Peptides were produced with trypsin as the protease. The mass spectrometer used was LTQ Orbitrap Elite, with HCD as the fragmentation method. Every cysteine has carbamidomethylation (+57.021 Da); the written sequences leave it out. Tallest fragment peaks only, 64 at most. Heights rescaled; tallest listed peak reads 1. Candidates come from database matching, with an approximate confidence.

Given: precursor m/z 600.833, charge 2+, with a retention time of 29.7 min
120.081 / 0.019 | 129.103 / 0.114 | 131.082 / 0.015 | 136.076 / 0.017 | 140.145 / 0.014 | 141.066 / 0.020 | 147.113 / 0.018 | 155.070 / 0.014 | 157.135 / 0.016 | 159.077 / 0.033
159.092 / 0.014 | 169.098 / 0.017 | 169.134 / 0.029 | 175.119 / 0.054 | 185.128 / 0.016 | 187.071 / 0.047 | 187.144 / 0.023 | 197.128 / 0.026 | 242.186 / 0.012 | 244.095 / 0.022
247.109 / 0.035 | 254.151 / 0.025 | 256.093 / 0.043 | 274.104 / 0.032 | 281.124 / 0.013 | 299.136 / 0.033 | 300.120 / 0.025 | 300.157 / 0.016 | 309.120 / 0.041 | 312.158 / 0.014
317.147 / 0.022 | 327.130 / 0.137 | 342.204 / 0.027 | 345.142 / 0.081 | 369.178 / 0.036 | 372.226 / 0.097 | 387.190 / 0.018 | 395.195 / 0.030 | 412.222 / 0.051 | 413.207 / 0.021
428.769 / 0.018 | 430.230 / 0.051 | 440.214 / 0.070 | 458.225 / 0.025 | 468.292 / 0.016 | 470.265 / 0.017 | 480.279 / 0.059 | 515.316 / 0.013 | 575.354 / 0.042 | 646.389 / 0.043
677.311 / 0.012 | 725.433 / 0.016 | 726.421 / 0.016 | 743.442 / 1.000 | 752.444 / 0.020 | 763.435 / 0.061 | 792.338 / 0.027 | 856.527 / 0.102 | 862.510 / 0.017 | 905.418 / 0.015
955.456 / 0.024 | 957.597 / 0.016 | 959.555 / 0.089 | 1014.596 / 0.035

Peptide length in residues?
It contains 12 residues.

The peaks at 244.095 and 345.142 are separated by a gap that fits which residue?
The separation is 101.047, consistent with threonine (T) at residue mass 101.048.

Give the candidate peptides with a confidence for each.
ADGTLPASTLVR
Assignment confidence: 0.99

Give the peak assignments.
* 159.077 = a2
* 169.098 = internal PA
* 175.119 = y1
* 187.071 = b2
* 244.095 = b3
* 256.093 = internal DGT-H2O
* 274.104 = internal DGT
* 317.147 = a4
* 327.130 = b4-H2O
* 345.142 = b4
* 372.226 = y7^2
* 387.190 = internal DGTL
* 428.769 = y8^2
* 430.230 = a5
* 440.214 = b5-H2O
* 458.225 = b5
* 470.265 = internal PASTL
* 575.354 = y5
* 646.389 = y6
* 725.433 = y7-H2O
* 726.421 = y7-NH3
* 743.442 = y7
* 856.527 = y8
* 1014.596 = y10